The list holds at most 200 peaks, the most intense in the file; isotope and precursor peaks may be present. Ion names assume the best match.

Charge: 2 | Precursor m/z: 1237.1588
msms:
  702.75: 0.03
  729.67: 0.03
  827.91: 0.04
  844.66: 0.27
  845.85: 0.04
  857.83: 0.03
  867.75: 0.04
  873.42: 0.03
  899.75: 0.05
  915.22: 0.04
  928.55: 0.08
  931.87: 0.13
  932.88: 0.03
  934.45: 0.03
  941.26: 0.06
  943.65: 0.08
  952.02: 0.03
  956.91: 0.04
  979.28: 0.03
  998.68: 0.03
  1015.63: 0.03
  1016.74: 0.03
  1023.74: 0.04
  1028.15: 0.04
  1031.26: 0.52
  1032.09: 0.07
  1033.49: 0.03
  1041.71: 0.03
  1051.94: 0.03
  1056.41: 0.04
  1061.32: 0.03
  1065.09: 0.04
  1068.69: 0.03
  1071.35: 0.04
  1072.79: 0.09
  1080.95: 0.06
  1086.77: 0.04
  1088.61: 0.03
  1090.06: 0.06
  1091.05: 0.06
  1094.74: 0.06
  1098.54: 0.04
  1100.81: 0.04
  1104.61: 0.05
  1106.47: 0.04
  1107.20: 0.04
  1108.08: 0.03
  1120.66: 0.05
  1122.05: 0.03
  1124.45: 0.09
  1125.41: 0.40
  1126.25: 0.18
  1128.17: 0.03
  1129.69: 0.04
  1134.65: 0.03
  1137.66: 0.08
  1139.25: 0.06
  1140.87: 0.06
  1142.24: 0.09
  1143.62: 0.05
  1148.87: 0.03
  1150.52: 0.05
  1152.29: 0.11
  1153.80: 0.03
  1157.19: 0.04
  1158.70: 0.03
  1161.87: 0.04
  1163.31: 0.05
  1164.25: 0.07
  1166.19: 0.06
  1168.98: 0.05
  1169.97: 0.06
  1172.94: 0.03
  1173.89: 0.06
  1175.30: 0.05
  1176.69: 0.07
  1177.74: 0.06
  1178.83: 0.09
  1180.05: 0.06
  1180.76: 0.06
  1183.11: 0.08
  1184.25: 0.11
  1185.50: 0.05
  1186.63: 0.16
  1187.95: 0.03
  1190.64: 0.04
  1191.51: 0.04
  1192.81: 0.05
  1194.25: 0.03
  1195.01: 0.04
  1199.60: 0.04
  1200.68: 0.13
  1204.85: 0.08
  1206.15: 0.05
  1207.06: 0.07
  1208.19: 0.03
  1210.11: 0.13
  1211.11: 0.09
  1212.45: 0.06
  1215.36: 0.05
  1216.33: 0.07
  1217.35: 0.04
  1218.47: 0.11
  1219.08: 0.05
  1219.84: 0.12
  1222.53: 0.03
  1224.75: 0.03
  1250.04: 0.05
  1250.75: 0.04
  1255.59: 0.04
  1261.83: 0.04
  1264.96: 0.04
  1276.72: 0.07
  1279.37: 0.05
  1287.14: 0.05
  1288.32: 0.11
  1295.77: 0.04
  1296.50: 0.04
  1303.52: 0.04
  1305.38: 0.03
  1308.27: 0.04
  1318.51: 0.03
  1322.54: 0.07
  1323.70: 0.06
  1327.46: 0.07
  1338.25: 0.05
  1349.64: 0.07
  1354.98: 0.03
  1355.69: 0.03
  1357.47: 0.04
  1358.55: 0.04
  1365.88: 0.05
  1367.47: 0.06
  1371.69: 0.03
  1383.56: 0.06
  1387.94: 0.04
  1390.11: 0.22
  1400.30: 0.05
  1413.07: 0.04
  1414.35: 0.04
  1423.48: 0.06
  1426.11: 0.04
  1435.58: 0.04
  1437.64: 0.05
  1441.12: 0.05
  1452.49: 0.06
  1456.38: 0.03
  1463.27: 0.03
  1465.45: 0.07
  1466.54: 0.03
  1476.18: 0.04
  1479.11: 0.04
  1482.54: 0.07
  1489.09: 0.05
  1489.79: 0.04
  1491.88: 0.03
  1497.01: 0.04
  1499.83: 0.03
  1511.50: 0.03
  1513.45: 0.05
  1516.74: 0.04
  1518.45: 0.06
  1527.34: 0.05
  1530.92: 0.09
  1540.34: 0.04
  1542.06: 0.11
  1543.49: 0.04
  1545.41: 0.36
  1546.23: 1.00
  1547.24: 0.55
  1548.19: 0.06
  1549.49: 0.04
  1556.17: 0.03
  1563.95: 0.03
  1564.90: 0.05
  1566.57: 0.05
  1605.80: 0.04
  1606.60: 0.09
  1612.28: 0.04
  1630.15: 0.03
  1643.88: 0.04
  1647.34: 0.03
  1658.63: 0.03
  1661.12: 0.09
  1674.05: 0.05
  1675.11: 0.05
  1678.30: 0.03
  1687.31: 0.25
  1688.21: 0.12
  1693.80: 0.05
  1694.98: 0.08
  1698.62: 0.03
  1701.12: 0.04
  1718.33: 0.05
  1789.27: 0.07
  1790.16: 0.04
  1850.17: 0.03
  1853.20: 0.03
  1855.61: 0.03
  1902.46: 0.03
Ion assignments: 844.66 y7, 845.85 y7 13C, 928.55 b10, 943.65 y8, 1072.79 y9, 1152.29 y22++, 1390.11 y12, 1489.09 y13, 1530.92 b16, 1546.23 y14, 1547.24 y14 13C, 1661.12 y15
Ranking: {"LGQSADIAGDGVGFLEVPISFRPK": "99%"}
Matched intensity: 20%
Bond coverage: 8 of 23
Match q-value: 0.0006
Order taken from the database: L1-G2, Q3-G9, G13-L15, P18-K24

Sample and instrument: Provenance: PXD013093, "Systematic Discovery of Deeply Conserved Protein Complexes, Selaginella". Source organism: Selaginella moellendorffii. Proteolytic enzyme: trypsin. The mass spectrometer was Orbitrap Fusion Lumos. The fragment scans are low resolution (about ±0.5 m/z).